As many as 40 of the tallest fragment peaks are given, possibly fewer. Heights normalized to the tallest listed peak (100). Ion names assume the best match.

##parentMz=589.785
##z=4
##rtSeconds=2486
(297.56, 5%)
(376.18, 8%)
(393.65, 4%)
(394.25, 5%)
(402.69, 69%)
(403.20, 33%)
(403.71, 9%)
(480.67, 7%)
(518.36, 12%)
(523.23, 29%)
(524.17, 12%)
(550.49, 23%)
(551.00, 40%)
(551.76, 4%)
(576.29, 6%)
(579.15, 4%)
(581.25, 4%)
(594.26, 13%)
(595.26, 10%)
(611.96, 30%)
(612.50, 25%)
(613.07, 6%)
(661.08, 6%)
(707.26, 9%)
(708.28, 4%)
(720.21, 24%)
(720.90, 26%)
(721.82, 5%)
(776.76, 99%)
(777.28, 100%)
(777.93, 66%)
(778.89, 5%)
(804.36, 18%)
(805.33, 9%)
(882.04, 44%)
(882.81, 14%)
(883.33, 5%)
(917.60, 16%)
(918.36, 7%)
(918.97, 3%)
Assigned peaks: 376.18 [y3]; 523.23 [y4]; 594.26 [y5]; 297.56 [y5 2+]; 707.26 [y6]; 804.36 [y7]; 402.69 [y7 2+]; 720.21 [b13 2+]; 777.28 [b14 2+]; 518.36 [b14 3+]; 882.04 [b16 2+]; 576.29 [y5-H2O]; 550.49 [y10-H2O 2+ or b15 3+]; 611.96 [b17 3+ or b11-NH3 2+]; 917.60 [b17 2+ or y8]; 524.17 [y4 iso1]; 708.28 [y6 iso1]; 805.33 [y7 iso1]
Putative peptide: KGETFSC[+45.9877]M[+15.9949]VGHEALPLAFTQK, probable
Neutral mass: 2355.111 Da

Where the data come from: Sample from Homo sapiens. Protein digestion was performed with trypsin. Instrument for these spectra: LTQ Orbitrap Velos. Low-resolution MS/MS; allow 0.5 m/z on fragment masses.